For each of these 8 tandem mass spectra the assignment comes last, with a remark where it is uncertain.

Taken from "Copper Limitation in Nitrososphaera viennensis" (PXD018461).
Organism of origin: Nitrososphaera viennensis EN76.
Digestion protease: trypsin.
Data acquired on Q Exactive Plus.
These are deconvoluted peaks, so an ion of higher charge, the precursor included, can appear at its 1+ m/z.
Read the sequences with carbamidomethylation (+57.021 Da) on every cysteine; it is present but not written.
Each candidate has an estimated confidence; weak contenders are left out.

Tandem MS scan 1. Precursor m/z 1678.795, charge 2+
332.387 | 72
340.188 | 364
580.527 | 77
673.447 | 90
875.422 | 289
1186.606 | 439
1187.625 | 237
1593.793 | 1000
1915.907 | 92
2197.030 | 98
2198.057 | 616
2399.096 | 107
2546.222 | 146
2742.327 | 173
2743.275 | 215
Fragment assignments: 875.42 (y7), 1186.61 (y10), 1593.79 (y13), 2197.03 (y19), 340.19 (int PLE)
Peptide: EM[Oxidation]PLEPVFNSPGQYSAPFYPTIATTYTYR (prob. 0.60)

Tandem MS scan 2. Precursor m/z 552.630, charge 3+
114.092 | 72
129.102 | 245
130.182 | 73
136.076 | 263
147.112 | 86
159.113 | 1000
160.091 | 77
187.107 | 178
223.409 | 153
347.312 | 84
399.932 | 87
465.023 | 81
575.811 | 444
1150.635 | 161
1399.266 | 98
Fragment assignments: 147.11 (y1), 1150.64 (y9), 575.81 (y9 2+), 187.11 (b2), 129.10 (y1-H2O), 159.11 (a2), 136.08 (Imm-Y)
Peptide: SVYGVPELHREEIK (prob. 0.60)

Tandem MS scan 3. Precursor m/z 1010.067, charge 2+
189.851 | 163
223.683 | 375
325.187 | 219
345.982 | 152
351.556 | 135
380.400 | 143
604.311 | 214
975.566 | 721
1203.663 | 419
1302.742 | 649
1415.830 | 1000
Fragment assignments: 975.57 (y8), 1302.74 (y11), 1415.83 (y12), 604.31 (b6)
Peptide: FTAANVLVDLPFSEIVKR (prob. 0.60)

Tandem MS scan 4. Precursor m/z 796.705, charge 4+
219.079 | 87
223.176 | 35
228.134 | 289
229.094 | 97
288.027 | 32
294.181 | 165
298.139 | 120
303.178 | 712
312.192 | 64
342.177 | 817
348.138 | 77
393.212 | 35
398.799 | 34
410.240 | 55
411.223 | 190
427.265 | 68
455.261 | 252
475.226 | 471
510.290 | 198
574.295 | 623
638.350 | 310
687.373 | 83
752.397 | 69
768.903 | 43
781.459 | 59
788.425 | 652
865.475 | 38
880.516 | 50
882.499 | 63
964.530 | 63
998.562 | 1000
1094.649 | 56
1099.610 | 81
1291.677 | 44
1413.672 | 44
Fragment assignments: 303.18 (y2), 475.23 (y4), 574.30 (y5), 687.37 (y6), 788.43 (y7), 998.56 (y9), 1099.61 (y10), 228.13 (b2), 342.18 (b3), 455.26 (b4), 752.40 (b7), 865.48 (b8), 427.27 (a4), 229.09 (int NN), 294.18 (int LTP-H2O), 298.14 (int PAE), 312.19 (int LTP), 411.22 (int IPAE), 510.29 (int PAELV), 638.35 (int PAELVQ)
Peptide: INNIPAELVQPEVAKELLLTPLTLVGDQR (prob. 0.90)
Modified residues: none
Backbone bonds with an ion: 12 of 28
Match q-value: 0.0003
Stretches of unproven order: I1-N2, P5-E7, V9-L19, P21-L22, G26-D27, Q28-R29

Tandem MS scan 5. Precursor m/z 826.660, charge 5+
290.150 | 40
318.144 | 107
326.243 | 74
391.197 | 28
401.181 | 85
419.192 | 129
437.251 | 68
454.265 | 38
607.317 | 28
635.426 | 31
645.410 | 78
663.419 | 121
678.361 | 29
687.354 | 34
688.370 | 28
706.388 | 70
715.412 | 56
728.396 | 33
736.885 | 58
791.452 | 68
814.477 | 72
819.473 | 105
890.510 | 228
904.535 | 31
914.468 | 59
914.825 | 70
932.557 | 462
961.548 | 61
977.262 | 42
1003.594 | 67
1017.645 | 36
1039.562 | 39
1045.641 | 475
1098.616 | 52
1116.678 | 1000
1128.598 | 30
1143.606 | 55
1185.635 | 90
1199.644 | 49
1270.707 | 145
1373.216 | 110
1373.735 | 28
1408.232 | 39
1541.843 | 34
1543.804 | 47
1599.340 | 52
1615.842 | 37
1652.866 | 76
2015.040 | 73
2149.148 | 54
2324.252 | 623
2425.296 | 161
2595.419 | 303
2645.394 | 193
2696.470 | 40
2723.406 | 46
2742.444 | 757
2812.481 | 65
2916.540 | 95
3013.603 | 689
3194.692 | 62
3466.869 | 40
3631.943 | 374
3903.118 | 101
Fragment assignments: 715.41 (y6), 814.48 (y7), 961.55 (y8), 1098.62 (y9), 1185.64 (y10), 1541.84 (y14), 1039.56 (y19 2+), 2149.15 (y20), 1143.61 (y21 2+), 2595.42 (y24), 2696.47 (y25), 2916.54 (y27), 3013.60 (y28), 3466.87 (y33), 3903.12 (y37), 326.24 (b3), 663.42 (b6), 932.56 (b9), 1045.64 (b10), 1116.68 (b11), 645.41 (b6-H2O), 635.43 (a6), 1017.65 (a10), 318.14 (int PGY), 419.19 (int PGYT), 437.25 (int VISH), 454.27 (int KIDP)
Peptide: IIVISHPTAIAPGYTPVLHAHTAQVAATISHFVSKIDPR (prob. 0.90)
Modified residues: none
Backbone bonds with an ion: 18 of 38
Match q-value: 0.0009
Stretches of unproven order: I4-H6, P7-A9, G13-Y14, P16-L18, H21-V25, A26-I29, S34-R39

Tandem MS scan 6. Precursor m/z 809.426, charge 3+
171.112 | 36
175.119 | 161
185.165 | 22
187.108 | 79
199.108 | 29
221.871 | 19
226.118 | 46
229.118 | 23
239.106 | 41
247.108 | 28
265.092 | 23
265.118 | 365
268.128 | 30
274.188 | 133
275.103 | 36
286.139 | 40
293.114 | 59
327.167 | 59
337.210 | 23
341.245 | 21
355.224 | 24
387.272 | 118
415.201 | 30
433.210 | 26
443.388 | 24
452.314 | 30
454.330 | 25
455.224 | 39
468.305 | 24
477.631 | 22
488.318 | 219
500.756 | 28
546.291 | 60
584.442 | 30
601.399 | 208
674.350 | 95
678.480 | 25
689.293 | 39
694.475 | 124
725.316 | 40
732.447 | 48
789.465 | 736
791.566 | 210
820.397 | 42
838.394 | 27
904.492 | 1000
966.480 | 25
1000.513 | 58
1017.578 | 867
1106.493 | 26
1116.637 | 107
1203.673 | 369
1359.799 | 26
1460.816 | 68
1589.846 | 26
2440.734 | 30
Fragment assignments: 175.12 (y1), 274.19 (y2), 387.27 (y3), 488.32 (y4), 601.40 (y5), 732.45 (y6), 789.47 (y7), 904.49 (y8), 1017.58 (y9), 1116.64 (y10), 1203.67 (y11), 1460.82 (y14), 293.11 (b2), 725.32 (b6), 838.39 (b7), 275.10 (b2-H2O), 820.40 (b7-H2O), 265.12 (a2), 171.11 (int PT-CO), 187.11 (int VS), 199.11 (int PT), 229.12 (int ID), 268.13 (int PTS-H2O), 286.14 (int PTS), 433.21 (int PTSF), 546.29 (int PTSFI), 674.35 (int PTSFIQ)
Peptide: EYPTSFIQTGVSVIDGMLTLVR (prob. 0.99)
Modified residues: none
Backbone bonds with an ion: 15 of 21
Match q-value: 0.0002
Stretches of unproven order: E1-Y2, P3-F6, T9-V11

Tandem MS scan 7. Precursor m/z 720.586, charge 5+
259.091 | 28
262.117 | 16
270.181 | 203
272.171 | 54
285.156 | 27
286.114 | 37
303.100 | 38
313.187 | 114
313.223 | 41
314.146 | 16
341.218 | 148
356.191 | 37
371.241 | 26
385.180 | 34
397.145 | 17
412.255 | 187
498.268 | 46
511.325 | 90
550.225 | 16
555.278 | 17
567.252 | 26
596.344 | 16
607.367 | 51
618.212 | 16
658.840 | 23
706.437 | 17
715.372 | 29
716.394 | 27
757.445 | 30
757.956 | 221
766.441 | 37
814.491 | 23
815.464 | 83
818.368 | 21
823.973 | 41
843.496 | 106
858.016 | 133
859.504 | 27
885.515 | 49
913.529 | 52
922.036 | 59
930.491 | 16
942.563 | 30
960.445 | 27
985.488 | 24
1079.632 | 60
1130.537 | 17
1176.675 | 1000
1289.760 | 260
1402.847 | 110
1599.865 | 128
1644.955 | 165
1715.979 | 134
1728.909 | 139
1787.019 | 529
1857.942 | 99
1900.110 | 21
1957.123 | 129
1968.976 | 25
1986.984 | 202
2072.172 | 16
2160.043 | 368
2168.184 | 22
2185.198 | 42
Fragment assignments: 272.17 (y2), 371.24 (y3), 607.37 (y5), 706.44 (y6), 843.50 (y7), 942.56 (y8), 1079.63 (y9), 1176.68 (y10), 1289.76 (y11), 1402.85 (y12), 1644.96 (y14), 1715.98 (y15), 1787.02 (y16), 596.34 (y16 3+), 1900.11 (y17), 1957.12 (y18), 2185.20 (y20), 270.18 (b3), 341.22 (b4), 412.26 (b5), 511.33 (b6), 757.45 (y13-NH3 2+), 2168.18 (y20-NH3), 313.22 (a4), 262.12 (int FN), 285.16 (int VGQ), 286.11 (int NNG), 313.19 (int GIAA), 314.15 (int ANQ), 356.19 (int NQI), 385.18 (int AANQ)
Peptide: AVVAAVDADGFNVGQNNGIAANQIIPHVHVHVVPR (prob. 0.99)
Modified residues: none
Backbone bonds with an ion: 20 of 34
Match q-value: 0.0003
Stretches of unproven order: A1-V3, D7-Q15, N22-Q23, H31-V32, P34-R35

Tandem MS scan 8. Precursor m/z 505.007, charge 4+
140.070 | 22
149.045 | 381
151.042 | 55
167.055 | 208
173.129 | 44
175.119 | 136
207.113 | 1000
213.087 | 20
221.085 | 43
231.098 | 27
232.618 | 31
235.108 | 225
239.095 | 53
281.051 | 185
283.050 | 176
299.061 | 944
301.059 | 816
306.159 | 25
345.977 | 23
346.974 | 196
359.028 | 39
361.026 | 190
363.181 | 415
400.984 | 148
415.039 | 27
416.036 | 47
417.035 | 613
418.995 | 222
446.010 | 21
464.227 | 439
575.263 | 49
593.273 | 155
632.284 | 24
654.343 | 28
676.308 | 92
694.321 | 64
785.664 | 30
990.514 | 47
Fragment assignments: 175.12 (y1), 306.16 (y2), 363.18 (y3), 464.23 (y4), 232.62 (y4 2+), 593.27 (y5), 694.32 (y6), 235.11 (b2), 575.26 (y5-H2O), 676.31 (y6-H2O), 207.11 (a2)
Peptide: SFFGGKKEELTVTETGMR (prob. 0.90)
Modified residues: none
Backbone bonds with an ion: 7 of 17
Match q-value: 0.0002
Stretches of unproven order: S1-F2, F3-V12